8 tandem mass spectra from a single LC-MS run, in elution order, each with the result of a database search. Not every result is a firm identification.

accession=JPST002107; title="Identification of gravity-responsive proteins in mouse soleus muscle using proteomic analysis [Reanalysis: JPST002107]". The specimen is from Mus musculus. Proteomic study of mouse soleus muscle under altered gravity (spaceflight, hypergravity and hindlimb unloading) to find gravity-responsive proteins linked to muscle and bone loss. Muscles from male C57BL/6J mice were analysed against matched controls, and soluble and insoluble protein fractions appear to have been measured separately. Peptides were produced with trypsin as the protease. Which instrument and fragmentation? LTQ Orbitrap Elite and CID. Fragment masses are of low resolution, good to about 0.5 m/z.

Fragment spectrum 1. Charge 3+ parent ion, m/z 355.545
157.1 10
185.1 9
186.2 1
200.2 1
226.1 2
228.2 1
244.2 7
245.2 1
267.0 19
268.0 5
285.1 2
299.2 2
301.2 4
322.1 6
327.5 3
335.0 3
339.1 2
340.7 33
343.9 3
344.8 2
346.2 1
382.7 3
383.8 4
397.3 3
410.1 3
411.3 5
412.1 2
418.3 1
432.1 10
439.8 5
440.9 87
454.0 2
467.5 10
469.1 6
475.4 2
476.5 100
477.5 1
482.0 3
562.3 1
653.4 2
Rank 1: LANLSK(+57.02)HPK
Assignment confidence: low
Could also be: LANLSKH(+57.02)PK (very low)
Too few site-determining ions to place the modification firmly.
Peak identities under the best match:
* 476.5 = y8++
* 440.9 = y7++
* 467.5 = y8-H2O++
* 432.1 = y7-H2O++ or y7-NH3++
* 157.1 = a2
* 185.1 = b2
* 244.2 = y2
* 411.3 = b7++
* 383.8 = y6++
* 327.5 = y5++
* 653.4 = y5

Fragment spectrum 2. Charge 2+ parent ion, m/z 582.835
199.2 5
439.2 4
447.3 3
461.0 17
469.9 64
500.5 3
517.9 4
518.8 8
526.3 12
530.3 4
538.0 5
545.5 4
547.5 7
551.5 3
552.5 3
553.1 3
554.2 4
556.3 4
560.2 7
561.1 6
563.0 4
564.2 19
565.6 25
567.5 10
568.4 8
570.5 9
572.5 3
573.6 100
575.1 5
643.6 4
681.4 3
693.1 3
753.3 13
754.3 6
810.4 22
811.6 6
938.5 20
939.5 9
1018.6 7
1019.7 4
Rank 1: LIKGE(+57.02)KYEK
Assignment confidence: low
Could also be: LIK(+57.02)GEKYEK (very low); LIKGEK(+57.02)YEK (very low)
Too few site-determining ions to place the modification firmly.
Peak identities under the best match:
* 573.6 = precursor-H2O++
* 469.9 = y7++
* 810.4 = y6
* 938.5 = y7
* 461.0 = y7-H2O++
* 753.3 = y5
* 526.3 = y8++
* 567.5 = y4
* 939.5 = y7 iso1
* 1018.6 = b8
* 754.3 = y5 iso1
* 199.2 = a2
* 439.2 = y3
* 1019.7 = b8 iso1

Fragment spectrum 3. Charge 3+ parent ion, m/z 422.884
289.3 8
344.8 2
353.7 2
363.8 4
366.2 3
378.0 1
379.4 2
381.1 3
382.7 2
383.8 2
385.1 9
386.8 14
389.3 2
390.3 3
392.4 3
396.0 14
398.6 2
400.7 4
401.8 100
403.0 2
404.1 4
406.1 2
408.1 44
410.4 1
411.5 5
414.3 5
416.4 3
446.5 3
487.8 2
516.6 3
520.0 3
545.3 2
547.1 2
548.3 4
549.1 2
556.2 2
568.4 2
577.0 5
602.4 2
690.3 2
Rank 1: (+57.02)-GGNM(+15.99)KEVFRR
Assignment confidence: very low
Could also be: GGNM(+15.99)K(+57.02)EVFRR (very low)
Too few site-determining ions to place the modification firmly.
Peak identities under the best match:
* 385.1 = y9+++
* 289.3 = y4++
* 548.3 = y8++
* 690.3 = b6

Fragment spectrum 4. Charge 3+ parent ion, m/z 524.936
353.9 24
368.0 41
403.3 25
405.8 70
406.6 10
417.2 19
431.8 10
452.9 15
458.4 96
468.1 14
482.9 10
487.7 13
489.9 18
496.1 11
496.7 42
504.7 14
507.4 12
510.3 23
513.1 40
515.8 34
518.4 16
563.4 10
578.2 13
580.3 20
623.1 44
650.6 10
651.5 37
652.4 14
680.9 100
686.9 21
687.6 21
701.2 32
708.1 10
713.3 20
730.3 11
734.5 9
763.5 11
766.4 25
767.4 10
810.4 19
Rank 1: SIKGYTLPPH(+57.02)C(+57.02)SR
Assignment confidence: medium
Peak identities:
* 458.4 = y11+++
* 405.8 = y6++
* 623.1 = y10++
* 513.1 = y8++
* 686.9 = y11++
* 713.3 = y5
* 810.4 = y6
* 763.5 = b7

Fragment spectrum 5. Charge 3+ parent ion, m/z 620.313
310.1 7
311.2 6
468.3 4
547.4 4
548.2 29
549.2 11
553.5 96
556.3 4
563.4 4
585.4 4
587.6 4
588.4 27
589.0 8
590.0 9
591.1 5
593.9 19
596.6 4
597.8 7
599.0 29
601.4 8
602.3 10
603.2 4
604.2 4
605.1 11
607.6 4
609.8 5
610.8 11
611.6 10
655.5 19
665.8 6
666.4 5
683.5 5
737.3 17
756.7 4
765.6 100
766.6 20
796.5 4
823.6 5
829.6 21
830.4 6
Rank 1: not identified

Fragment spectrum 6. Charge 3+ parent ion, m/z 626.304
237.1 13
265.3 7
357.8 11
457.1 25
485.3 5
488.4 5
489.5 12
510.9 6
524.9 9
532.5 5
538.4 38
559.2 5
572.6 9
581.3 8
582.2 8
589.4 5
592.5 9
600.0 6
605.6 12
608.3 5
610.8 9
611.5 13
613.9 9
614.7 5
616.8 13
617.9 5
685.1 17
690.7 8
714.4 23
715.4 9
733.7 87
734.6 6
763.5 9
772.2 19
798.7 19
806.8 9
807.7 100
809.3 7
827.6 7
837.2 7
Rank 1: TYFPHFDVSH(+57.02)GSAQVK
Assignment confidence: very low
Could also be: TYFPH(+57.02)FDVSHGSAQVK (very low)
Too few site-determining ions to place the modification firmly.
Peak identities under the best match:
* 807.7 = b14-H2O++ or b14-NH3++
* 733.7 = y13++
* 538.4 = y14+++
* 457.1 = y12+++
* 685.1 = y12++
* 616.8 = y11++
* 237.1 = a2
* 489.5 = y13+++
* 806.8 = y14++
* 265.3 = b2
* 485.3 = y9++
* 589.4 = y6

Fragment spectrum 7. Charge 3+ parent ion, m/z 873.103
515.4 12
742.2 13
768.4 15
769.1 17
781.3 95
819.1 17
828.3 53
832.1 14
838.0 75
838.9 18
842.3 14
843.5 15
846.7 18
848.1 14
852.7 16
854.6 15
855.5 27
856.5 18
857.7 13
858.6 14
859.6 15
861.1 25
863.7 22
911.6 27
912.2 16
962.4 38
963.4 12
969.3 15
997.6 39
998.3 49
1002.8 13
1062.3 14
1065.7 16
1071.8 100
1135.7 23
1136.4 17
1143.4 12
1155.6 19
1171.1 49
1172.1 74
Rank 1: YLAEFATGNDRK(+57.02)EAAENSLVAYK
Assignment confidence: very low
Could also be: YLAEFATGNDRKE(+57.02)AAENSLVAYK (very low)
Too few site-determining ions to place the modification firmly.
Peak identities under the best match:
* 781.3 = y21+++
* 1171.1 = y21++
* 997.6 = y18++
* 962.4 = y17++
* 911.6 = y16++
* 1135.7 = y20++
* 1065.7 = y10
* 848.1 = b15++

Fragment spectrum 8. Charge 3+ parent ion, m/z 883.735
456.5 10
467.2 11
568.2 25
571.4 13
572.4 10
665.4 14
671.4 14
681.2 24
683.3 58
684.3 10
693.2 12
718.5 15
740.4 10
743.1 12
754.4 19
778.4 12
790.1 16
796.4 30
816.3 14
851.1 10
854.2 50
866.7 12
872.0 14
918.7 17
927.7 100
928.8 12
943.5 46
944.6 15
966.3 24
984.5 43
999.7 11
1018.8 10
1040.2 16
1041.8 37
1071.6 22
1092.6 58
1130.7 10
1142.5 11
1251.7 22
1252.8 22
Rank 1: (+57.02)-ATAEQLKTVMDDFAQFLDTC(+57.02)C(+57.02)K
Assignment confidence: low
Could also be: ATAEQLK(+57.02)TVMDDFAQFLDTC(+57.02)C(+57.02)K (very low); ATAE(+57.02)QLKTVMDDFAQFLDTC(+57.02)C(+57.02)K (very low)
Too few site-determining ions to place the modification firmly.
Peak identities under the best match:
* 927.7 = b16++
* 683.3 = y5
* 854.2 = b15++
* 943.5 = y7
* 1041.8 = b18++
* 796.4 = y6
* 568.2 = y4
* 681.2 = b12++
* 1071.6 = y8
* 754.4 = b13++
* 918.7 = b16-H2O++
* 790.1 = b14++
* 944.6 = y7 iso1
* 671.4 = b6
* 778.4 = y6-H2O
* 467.2 = y3
* 999.7 = b9
* 1142.5 = y9
* 1130.7 = b10
* 684.3 = y5 iso1